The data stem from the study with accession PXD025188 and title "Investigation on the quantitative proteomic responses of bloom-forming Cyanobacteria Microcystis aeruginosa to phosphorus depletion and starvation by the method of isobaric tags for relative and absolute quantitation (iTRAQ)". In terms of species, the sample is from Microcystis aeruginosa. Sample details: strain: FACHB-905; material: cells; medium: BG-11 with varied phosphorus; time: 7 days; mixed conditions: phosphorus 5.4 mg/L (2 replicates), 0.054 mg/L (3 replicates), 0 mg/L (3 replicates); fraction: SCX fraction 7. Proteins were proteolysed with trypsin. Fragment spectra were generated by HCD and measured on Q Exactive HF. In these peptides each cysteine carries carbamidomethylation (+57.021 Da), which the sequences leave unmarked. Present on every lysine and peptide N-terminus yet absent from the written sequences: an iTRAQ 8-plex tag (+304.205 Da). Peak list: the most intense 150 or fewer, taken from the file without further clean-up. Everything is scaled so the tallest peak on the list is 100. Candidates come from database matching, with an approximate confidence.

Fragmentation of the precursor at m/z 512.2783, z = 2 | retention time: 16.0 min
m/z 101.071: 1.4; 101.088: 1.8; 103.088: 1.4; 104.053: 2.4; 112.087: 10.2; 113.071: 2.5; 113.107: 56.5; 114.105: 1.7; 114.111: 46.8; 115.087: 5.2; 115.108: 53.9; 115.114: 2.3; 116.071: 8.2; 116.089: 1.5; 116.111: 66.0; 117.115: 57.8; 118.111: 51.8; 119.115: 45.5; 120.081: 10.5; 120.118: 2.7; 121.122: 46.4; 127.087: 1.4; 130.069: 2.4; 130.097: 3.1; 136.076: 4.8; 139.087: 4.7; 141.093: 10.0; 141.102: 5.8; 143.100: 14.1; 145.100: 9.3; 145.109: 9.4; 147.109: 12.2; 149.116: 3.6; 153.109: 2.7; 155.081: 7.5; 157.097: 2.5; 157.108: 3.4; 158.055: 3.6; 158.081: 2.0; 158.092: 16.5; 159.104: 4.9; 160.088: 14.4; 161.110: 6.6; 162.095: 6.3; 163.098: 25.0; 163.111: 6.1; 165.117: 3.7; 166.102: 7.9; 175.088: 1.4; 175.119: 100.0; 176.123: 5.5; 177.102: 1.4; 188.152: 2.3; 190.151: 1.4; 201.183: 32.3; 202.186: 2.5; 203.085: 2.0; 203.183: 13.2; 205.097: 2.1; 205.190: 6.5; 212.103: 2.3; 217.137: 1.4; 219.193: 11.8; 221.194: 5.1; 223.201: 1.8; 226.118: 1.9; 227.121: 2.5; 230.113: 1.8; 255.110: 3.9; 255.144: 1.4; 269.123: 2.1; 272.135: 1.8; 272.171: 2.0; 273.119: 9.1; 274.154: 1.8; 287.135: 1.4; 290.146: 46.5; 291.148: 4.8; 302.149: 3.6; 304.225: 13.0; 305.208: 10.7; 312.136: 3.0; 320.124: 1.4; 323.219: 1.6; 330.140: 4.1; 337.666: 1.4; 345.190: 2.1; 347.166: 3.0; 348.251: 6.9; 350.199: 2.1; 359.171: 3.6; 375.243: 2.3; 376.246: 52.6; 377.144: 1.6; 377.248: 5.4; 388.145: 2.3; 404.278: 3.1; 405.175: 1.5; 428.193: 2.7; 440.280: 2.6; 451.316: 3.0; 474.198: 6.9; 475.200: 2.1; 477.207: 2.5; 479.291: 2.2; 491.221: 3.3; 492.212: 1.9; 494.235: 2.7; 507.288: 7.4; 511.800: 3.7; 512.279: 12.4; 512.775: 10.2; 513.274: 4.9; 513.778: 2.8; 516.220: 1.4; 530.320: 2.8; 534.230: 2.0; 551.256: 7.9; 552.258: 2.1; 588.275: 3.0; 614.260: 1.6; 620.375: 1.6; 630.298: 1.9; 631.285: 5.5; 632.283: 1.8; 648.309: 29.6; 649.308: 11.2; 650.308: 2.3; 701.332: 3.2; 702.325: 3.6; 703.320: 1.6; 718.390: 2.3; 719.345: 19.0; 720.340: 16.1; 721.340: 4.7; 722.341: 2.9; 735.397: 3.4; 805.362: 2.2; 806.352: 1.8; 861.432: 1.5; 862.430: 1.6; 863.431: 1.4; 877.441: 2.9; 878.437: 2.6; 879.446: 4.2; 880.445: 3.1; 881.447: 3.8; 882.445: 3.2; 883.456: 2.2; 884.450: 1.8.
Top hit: APGFGDR
Confidence: high
Elemental formula: C38[13C]7H70N13[15N]O13 | Mass error: -3.1 ppm | Share of listed intensity explained: 64% | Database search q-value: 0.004 | Protein: Chaperonin GroEL (groEL1, B0JUI2) | Protein positions: 277-283 | Organism: Microcystis aeruginosa | Observed mass: 1022.542 Da | Stretches of unproven order: none
Ions assigned: 175.12 y1 +R, 290.15 y2 +D, 347.17 y3 +G, 494.24 y4 +F, 551.26 y5 +G, 648.31 y6 +P, 376.25 b1 +A, 530.32 b3 +PG, 157.11 y1-H2O, 158.09 y1-NH3, 272.14 y2-H2O, 273.12 y2-NH3, 330.14 y3-NH3, 477.21 y4-NH3, 534.23 y5-NH3, 630.30 y6-H2O, 631.29 y6-NH3, 348.25 a1, 512.28 prec^2, 127.09 int PG-CO, 155.08 int PG, 177.10 int GF-CO, 205.10 int GF, 302.15 int PGF, 320.12 int FGD, 359.17 int PGFG, 377.14 int GFGD, 474.20 int PGFGD, 112.09 imm. R-NH3, 113.11 reporter ion, 114.11 reporter ion, 114.11 reporter ion, 115.11 reporter ion, 115.11 reporter ion, 116.11 reporter ion, 117.12 reporter ion, 118.11 reporter ion, 119.12 reporter ion, 120.12 reporter ion, 121.12 reporter ion, 176.12 y1+i, 291.15 y2+i, 377.25 b1+i, 475.20 int PGFGD+i, 512.78 prec^2+i, 513.27 prec^2+2i, 513.78 prec^2+3i, 552.26 y5+i, 632.28 y6-NH3+i, 649.31 y6+i, 650.31 y6+2i